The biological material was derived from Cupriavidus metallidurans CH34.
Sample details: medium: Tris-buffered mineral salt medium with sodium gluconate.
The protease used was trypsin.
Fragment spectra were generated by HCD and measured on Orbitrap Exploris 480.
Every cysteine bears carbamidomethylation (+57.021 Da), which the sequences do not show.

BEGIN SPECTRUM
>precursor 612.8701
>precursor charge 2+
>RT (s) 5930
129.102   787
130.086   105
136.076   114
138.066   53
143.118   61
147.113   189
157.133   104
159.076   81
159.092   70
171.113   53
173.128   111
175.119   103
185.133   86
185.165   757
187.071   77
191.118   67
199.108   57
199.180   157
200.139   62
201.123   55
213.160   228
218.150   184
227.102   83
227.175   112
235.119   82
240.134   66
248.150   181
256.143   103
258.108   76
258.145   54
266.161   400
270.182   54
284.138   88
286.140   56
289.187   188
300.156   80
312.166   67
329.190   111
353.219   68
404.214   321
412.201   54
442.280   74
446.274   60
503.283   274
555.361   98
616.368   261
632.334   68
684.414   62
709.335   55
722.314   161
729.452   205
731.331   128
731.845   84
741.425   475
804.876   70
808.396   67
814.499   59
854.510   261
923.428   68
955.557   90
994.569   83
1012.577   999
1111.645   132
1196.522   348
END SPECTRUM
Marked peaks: 175.119 -> y1 | 329.190 -> y3 | 442.280 -> y4 | 555.361 -> y5 | 741.425 -> y7 | 854.510 -> y8 | 955.557 -> y9 | 1012.577 -> y10 | 1111.645 -> y11 | 213.160 -> b2 | 270.182 -> b3 | 312.166 -> y3-NH3 | 994.569 -> y10-H2O | 353.219 -> b4-H2O | 185.165 -> a2 | 240.134 -> internal VGT-H2O | 258.145 -> internal VGT | 300.156 -> internal LGQ[+0.9840]
Best candidate: IVGTLGQ[+0.9840]ILGPR
Reliability: 0.98
Elemental formula: C55H97N15O16 | Calculated mass: 1223.7238 Da | Intensity explained: 38% | Bonds covered: 9 of 11 | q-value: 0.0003 | Source protein: Large ribosomal subunit protein uL1 (rplA, Q1LI17) | Position in protein: 123-134 | Organism: Cupriavidus metallidurans | Precursor neutral mass: 1223.726 Da | Order not fixed by the main ion series: G6-Q7, G10-P11